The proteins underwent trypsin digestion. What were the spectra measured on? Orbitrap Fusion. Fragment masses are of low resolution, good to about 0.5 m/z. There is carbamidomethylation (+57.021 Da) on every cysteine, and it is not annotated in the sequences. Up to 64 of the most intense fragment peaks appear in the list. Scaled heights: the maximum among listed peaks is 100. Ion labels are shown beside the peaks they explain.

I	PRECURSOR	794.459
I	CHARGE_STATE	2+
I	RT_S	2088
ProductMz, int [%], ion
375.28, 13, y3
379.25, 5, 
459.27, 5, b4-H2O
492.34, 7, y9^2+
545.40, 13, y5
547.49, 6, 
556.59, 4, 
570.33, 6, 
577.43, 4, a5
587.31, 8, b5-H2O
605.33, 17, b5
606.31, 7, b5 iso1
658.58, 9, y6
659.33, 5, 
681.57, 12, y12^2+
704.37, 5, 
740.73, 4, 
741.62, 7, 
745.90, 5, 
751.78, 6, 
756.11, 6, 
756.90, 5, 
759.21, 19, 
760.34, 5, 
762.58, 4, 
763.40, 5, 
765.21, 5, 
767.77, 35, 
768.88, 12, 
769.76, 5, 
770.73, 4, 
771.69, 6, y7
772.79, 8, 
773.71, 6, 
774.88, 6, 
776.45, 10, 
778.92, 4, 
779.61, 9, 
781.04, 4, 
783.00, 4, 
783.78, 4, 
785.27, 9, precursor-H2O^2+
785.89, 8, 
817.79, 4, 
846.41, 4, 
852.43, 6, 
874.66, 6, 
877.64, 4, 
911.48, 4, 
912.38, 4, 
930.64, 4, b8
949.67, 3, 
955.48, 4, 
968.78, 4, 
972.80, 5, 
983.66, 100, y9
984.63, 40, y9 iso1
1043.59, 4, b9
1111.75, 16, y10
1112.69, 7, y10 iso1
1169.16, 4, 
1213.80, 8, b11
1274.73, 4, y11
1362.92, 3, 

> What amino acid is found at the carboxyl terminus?
The residue is arginine (R).

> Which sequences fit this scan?
LLSYQPDIIGISLR - secure, 99%

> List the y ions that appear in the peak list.
y3, y5, y6, y7, y9, y10, y11 and y12.

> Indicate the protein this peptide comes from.
B12-binding domain-containing radical SAM protein (B2M23_05570, A0AAC9QSV6), residues 59 to 72.